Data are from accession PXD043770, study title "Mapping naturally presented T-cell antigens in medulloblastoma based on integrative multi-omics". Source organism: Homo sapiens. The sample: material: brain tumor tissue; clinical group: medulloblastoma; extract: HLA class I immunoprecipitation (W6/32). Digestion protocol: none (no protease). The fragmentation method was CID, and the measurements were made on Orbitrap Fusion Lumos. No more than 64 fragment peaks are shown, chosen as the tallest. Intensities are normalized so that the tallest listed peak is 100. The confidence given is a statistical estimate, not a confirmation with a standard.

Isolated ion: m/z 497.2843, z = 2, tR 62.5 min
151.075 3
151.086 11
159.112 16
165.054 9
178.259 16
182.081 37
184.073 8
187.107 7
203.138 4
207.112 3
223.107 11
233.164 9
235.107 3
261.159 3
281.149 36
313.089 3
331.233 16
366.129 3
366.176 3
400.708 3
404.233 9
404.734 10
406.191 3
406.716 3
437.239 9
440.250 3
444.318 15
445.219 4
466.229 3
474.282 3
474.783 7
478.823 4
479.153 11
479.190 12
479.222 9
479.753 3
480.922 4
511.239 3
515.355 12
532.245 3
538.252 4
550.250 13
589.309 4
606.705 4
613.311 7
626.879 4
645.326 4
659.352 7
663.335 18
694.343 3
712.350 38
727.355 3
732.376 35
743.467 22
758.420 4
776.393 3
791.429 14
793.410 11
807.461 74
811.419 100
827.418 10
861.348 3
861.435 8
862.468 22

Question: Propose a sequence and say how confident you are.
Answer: {"SYDLAIKAI": 0.99}

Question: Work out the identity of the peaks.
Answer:
mz,ion
203.14,y2
331.23,y3
444.32,y4
515.36,y5
743.47,y7
366.13,b3
550.25,b5
663.34,b6
791.43,b7
862.47,b8
532.25,b5-H2O
645.33,b6-H2O
223.11,a2

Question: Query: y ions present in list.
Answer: y2, y3, y4, y5 and y7.

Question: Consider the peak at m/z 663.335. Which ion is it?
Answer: m/z 663.335 is due to b6, that is, the first 6 residues (SYDLAI), charge 1+.